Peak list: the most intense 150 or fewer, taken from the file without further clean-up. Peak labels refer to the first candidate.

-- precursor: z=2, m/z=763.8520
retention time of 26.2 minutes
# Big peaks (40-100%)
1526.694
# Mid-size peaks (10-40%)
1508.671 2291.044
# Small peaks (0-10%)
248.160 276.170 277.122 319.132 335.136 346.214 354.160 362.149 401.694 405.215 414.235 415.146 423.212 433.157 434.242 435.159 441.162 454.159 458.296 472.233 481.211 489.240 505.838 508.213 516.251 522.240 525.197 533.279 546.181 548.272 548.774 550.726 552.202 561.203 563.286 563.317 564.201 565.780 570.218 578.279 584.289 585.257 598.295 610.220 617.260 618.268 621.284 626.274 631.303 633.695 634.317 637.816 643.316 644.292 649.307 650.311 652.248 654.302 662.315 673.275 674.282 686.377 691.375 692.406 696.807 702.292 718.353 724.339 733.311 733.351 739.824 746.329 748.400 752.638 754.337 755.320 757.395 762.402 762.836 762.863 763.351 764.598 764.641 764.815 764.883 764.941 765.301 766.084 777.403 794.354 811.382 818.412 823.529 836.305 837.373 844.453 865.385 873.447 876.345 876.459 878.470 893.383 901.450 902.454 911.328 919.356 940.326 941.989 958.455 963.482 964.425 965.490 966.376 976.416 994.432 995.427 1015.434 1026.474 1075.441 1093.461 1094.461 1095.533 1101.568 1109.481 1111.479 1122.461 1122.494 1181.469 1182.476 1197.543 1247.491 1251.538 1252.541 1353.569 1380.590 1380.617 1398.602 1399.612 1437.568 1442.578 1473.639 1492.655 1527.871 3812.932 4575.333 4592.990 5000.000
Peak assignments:
y2+ +TK: 248.160
y3+ +W: 434.242
y4+ +E: 563.286
y5+ +A: 634.317
y6+ +C(cam): 794.354
y7+ +A: 865.385
y8+ +E: 994.432
y9+ +Q: 1122.494
y10+ +E: 1251.538
y10++: 626.274
y11+ +F: 1398.602
b2+ +KF: 276.170
b3+ +E: 405.215
b4+ +Q: 533.279
b5+ +E: 662.315
b6+ +A: 733.351
b7+ +C(cam): 893.383
b8+ +A: 964.425
b9+ +E: 1093.461
b11+ +WT: 1380.590
y8-H2O+: 976.416
y10-H2O++: 617.260
b4-NH3+: 516.251
b5-H2O+: 644.292
b7-NH3+: 876.345
b9-H2O+: 1075.441
p+: 1526.694
y8+ isotope: 995.427
b9+ isotope: 1094.461
y10+ isotope: 1252.541
Assignment: KFEQEAC(cam)AEWTK
Probability correct: 90%
Competing matches: none
Modifications: carbamidomethylation on C7; Chemical formula: C67H99N17O22S; Monoisotopic mass: 1525.6871 Da; Error: +1.5 ppm; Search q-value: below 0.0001; Protein match: Uncharacterized protein (EDS130_LOCUS25537, A0A814WM64); Residues whose order the peaks leave open: none
Likely also present: ETSDHGPINTWDR (2+), giving b4+ 433.157, b5+ 570.218, b8+ 837.373, y7+ 901.450, y9+ 1095.533, b12+ 1353.569

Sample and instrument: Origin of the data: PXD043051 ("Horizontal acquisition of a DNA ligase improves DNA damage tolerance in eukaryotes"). Derived from Adineta vaga. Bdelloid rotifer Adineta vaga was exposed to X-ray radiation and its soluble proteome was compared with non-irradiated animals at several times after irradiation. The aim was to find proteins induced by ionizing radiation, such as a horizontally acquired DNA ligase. Sample conditions: material: whole animal soluble protein extract. Protease: trypsin. Which instrument? timsTOF Pro.